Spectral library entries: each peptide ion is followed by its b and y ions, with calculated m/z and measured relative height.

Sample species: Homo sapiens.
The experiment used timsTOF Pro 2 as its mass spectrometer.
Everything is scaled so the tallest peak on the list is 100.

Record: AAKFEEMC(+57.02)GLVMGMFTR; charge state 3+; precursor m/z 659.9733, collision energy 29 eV
• 423.235/81 "y3"
• 484.204/36 "b8^2+"
• 554.276/100 "y4"
• 611.297/45 "y5"
• 742.337/93 "y6"
• 841.406/15 "y7"
• 954.490/15 "y8"
• 1011.511/16 "y9"
• 1024.423/36 "b9"
• 1137.507/16 "b10"

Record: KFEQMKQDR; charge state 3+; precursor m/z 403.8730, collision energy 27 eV
• 290.146/38 "y2"
• 339.174/51 "y5^2+"
• 403.203/47 "y6^2+"
• 405.213/25 "b3"
• 418.204/100 "y3"
• 467.724/8 "y7^2+"
• 518.250/42 "b8^2+"
• 541.258/21 "y8^2+"
• 546.299/34 "y4"
• 677.340/82 "y5"
• 805.398/45 "y6"
• 934.441/30 "y7"

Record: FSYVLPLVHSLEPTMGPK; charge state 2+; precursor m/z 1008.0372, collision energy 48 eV
• 244.166/15 "y2"
• 398.171/31 "b3"
• 497.239/100 "b4"
• 610.324/12 "b5"
• 630.328/45 "y6"
• 759.371/24 "y7"
• 820.460/21 "b7"
• 872.455/11 "y8"
• 959.487/26 "y9"
• 1056.588/26 "b9"
• 1096.546/20 "y10"
• 1195.614/40 "y11"
• 1256.704/11 "b11"
• 1308.698/25 "y12"
• 1385.746/24 "b12"
• 1405.751/21 "y13"
• 1518.835/5 "y14"

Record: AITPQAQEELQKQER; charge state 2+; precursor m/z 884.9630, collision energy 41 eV
• 286.176/60 "b3"
• 304.162/69 "y2"
• 432.220/49 "y3"
• 511.287/58 "b5"
• 560.315/79 "y4"
• 582.325/100 "b6"
• 688.374/61 "y5"
• 710.383/59 "b7"
• 801.458/14 "y6"
• 839.426/51 "b8"
• 930.500/72 "y7"
• 1059.543/62 "y8"
• 1081.552/51 "b10"
• 1187.601/28 "y9"
• 1209.611/13 "b11"
• 1258.639/61 "y10"
• 1337.706/74 "b12"
• 1386.697/15 "y11"
• 1483.750/12 "y12"

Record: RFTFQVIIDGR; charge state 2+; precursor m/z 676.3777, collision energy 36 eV
• 232.140/44 "y2"
• 347.167/38 "y3"
• 672.404/37 "y6"
• 680.352/100 "b5"
• 779.420/18 "b6"
• 800.462/14 "y7"
• 892.504/31 "b7"
• 947.531/63 "y8"
• 1048.579/46 "y9"
• 1120.615/14 "b9"
• 1177.636/15 "b10"
• 1195.647/31 "y10"